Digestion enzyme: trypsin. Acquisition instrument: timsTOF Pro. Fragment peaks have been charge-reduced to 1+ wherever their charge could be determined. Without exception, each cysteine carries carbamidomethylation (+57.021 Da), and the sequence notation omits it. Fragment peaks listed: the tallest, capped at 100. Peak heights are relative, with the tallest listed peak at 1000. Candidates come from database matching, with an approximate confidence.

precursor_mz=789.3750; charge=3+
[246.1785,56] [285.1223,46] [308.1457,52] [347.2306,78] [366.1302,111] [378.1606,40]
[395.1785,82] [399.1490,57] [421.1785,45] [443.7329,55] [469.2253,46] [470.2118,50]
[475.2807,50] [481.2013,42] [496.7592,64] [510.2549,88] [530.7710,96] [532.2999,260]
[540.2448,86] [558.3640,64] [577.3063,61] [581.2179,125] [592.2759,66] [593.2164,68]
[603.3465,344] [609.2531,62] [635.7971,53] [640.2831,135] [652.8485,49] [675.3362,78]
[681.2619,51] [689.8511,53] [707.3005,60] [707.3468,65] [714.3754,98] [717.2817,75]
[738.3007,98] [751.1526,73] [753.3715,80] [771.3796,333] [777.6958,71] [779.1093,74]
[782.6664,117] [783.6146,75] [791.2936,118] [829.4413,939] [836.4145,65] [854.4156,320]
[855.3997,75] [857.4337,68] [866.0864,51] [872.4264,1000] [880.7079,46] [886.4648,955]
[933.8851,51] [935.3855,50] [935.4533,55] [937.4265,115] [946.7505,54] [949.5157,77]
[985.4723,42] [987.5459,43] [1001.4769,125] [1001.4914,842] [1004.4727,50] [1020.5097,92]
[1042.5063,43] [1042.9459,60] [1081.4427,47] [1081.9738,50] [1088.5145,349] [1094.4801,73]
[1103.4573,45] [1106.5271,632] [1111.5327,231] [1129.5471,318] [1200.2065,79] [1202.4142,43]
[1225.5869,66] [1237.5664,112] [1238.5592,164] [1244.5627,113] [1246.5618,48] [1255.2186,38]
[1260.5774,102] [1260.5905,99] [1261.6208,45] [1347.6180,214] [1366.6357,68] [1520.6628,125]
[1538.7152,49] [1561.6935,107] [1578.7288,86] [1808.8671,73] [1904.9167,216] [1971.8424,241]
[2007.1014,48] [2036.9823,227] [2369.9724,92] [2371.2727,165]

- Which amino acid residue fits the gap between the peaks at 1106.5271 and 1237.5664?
  Gap of 131.0393 observed, consistent with residue mass 131.0405 for methionine (M).

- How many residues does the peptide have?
  It contains 22 residues.

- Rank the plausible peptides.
  HFQGTSITFSMQDGPEAGQTVK, probability 0.99

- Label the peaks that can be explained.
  {"872.4264": "b8", "886.4648": "y9", "829.4413": "y8", "1001.4914": "y10", "1106.5271": "b10", "1088.5145": "b10-H2O", "603.3465": "y6", "771.3796": "b7", "854.4156": "b8-H2O", "1129.5471": "y11", "1111.5327": "y11-H2O", "1347.6180": "y13", "1238.5592": "b11 isotope", "640.2831": "b6-H2O", "1520.6628": "b14-NH3", "1001.4769": "b9-H2O", "1237.5664": "b11", "1260.5905": "y12", "714.3754": "y7-H2O", "510.2549": "b9++", "1578.7288": "y15-NH3", "395.1785": "b3-H2O", "753.3715": "b7-H2O", "347.2306": "y3", "855.3997": "b8-NH3", "399.1490": "int(DGPE)", "246.1785": "y2", "443.7329": "y9++", "470.2118": "b4"}

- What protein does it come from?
  Bis(5'-adenosyl)-triphosphatase (Fhit, O89106), residues 72 to 93.

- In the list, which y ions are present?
  y2, y3, y6, y8, y9, y10, y11, y12 and y13.

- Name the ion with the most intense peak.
  m/z 872.4264 represents b8, namely the first 8 residues (HFQGTSIT), charge 1+.

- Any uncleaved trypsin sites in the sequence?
  No, none.